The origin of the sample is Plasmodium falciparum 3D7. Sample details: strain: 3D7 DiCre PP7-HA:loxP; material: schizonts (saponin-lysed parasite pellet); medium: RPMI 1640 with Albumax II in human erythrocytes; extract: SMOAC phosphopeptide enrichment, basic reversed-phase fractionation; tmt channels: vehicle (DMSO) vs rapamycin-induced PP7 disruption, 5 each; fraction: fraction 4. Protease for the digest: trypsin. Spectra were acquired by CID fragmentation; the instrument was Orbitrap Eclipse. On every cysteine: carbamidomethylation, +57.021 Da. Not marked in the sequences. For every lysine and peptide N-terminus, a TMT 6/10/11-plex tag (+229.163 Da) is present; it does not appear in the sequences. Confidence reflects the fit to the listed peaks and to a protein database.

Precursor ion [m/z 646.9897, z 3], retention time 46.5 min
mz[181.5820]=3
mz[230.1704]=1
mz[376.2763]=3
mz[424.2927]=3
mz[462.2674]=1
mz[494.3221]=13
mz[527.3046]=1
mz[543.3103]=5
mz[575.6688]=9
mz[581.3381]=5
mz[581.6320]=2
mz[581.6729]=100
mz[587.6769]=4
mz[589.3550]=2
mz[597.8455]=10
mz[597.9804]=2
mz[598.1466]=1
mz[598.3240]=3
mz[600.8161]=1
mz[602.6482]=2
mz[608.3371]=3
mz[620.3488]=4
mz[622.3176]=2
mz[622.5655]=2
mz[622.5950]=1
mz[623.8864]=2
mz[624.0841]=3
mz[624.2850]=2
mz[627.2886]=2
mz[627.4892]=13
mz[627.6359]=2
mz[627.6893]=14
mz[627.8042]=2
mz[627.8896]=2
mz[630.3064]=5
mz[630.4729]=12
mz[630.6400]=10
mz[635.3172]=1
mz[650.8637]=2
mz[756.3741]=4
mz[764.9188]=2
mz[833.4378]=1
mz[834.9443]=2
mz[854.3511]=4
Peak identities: y1+ 376.2763 | y3++ 424.2927 | y5++ 543.3103 | b5+ 854.3511 | y5-H3PO4++ 494.3221 | b3-H3PO4+ 527.3046 | b5-H3PO4+ 756.3741 | cleaved tag 230.1704
Top candidate: DIS(+79.97)NDAS(+79.97)NKK 90%
Modified residues: phosphorylation on S3 and phosphorylation on S7
Elemental formula: C67[13C]12H136N17[15N]3O31P2
Share of listed intensity explained: 13%
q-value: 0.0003
Order taken from the database: D1-D5, A6-S7, N8-K9